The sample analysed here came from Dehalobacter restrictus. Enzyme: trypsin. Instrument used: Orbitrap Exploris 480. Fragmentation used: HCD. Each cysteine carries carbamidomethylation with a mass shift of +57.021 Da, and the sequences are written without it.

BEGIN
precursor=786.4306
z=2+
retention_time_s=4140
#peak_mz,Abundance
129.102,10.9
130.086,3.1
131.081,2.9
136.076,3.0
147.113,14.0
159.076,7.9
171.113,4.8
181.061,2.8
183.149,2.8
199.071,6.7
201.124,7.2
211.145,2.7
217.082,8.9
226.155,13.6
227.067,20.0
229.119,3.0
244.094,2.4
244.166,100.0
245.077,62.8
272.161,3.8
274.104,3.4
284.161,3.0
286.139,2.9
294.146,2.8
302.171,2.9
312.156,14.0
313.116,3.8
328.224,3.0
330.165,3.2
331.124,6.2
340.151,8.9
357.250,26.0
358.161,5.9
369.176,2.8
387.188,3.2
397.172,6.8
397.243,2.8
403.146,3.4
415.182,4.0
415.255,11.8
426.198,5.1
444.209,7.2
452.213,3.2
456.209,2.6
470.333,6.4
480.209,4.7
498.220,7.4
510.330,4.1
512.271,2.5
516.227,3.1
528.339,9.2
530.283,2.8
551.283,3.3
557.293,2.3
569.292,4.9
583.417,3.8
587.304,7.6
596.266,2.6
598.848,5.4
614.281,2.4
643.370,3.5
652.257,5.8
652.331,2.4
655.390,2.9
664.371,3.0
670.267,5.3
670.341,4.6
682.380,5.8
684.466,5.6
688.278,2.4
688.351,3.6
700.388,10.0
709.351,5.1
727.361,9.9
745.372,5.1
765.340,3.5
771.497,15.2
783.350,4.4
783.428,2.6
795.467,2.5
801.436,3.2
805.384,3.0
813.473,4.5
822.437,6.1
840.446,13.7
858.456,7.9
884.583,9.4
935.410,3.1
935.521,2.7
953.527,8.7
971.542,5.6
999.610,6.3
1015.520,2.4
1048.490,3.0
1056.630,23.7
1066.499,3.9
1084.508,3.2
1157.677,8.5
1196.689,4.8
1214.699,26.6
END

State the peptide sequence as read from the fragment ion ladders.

Precursor at m/z 786.4306 and 2+, hence neutral mass 1570.847 Da.

y ladder, starting at 19.018 for water plus a proton, read from the C-terminus:
y1 147.113: +128.095 = K
y2 244.166: +97.053 = P
y3 357.250: +113.084 = L/I
y4 470.333: +113.083 = L/I
y5 583.417: +113.084 = L/I
y6 684.466: +101.049 = T
y7 771.497: +87.031 = S
y8 884.583: +113.086 = L/I
y9 999.610: +115.027 = D
y10 1056.630: +57.020 = G
y11 1157.677: +101.047 = T
y12 1214.699: +57.022 = G
MH+ exceeds the last y ion by 357.15, corresponding to residues left unassigned

Stepping through the b ions from the N-terminus, beginning from a proton (1.007):
b2 245.077: +244.070 = possibly D + E, or M(+15.99) + P
b3 358.161: +113.084 = L/I
b4 415.182: +57.021 = G
b5 516.227: +101.045 = T
b7 688.278: +172.051 = possibly D + G

The steps fix {244.070}LGTGDLSTLLLPK, where a mass stands for residues that they leave open. Each L may be isoleucine.

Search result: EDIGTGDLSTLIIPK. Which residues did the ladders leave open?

ED weighs 244.070, for the gap of 244.070.
Its calculated mass is 1570.845 Da, and the precursor gives 1570.847.

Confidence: 0.99
Matched peaks: {"129.102": "y1-H2O", "130.086": "y1-NH3", "131.081": "internal GT-CO", "147.113": "y1", "159.076": "internal GT", "171.113": "internal IG", "183.149": "internal IP-CO", "201.124": "internal LS", "211.145": "internal IP", "217.082": "a2", "226.155": "y2-H2O", "227.067": "b2-H2O", "229.119": "internal DI", "244.166": "y2", "245.077": "b2", "272.161": "internal IGT", "274.104": "internal TGD", "284.161": "internal LST-H2O", "286.139": "internal DIG", "302.171": "internal LST", "328.224": "internal TLI", "330.165": "a3", "331.124": "internal GTGD", "340.151": "b3-H2O", "357.250": "y3", "358.161": "b3", "387.188": "a4", "397.172": "b4-H2O", "415.182": "b4", "415.255": "internal LSTL", "470.333": "y4", "498.220": "b5-H2O", "516.227": "b5", "583.417": "y5", "598.848": "y12-H2O 2+", "655.390": "y13-H2O 2+", "670.267": "b7-H2O", "684.466": "y6", "688.278": "b7", "771.497": "y7", "783.350": "b8-H2O", "884.583": "y8", "999.610": "y9", "1056.630": "y10", "1084.508": "b11-H2O", "1157.677": "y11", "1196.689": "y12-H2O", "1214.699": "y12"}